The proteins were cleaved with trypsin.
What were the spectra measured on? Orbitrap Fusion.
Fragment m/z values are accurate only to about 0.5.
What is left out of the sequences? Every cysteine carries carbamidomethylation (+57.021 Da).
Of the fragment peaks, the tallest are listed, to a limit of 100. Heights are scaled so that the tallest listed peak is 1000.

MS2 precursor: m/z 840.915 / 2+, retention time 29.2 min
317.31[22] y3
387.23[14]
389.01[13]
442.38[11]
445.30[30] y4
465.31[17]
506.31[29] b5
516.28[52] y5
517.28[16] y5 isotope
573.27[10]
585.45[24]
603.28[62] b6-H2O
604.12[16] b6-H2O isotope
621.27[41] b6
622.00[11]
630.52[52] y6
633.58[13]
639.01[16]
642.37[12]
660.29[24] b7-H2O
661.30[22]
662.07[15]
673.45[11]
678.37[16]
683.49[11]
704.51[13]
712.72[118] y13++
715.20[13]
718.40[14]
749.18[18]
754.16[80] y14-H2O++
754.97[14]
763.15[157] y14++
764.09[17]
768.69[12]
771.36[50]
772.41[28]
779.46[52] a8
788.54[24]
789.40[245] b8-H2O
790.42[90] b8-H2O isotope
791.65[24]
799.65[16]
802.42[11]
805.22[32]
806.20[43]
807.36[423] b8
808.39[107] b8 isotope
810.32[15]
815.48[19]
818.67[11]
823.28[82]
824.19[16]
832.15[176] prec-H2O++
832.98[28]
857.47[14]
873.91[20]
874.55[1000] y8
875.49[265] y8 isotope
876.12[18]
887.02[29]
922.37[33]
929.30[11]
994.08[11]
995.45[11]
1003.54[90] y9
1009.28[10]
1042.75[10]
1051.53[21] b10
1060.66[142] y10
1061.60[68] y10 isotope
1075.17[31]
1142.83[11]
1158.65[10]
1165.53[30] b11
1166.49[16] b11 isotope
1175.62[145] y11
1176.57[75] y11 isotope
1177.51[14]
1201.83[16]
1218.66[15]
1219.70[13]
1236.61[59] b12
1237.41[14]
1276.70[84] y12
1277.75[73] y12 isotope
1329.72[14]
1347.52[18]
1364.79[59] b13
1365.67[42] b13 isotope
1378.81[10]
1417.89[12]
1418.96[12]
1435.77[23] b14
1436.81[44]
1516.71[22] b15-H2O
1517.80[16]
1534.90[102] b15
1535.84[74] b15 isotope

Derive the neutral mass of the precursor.
1679.815 Da. Working: subtract the proton mass 1.00728 from the m/z, then multiply by 2.

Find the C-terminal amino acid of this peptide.
That is lysine (K).

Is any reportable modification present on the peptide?
No, none.

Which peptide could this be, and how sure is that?
GVTFTDGEPFNAQAVK (secure)

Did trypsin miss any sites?
Missed sites: 0.

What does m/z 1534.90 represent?
Assignment for m/z 1534.90: b15, i.e. the first 15 residues (GVTFTDGEPFNAQAV), charge 1+.

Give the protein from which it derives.
Nickel ABC transporter, nickel/metallophore periplasmic binding protein (B2M23_19525, A0AAC9QXG5), residues 99 to 114 (shared; other genes: 1).

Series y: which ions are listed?
y3, y4, y5, y6, y8, y9, y10, y11, y12, y13 and y14.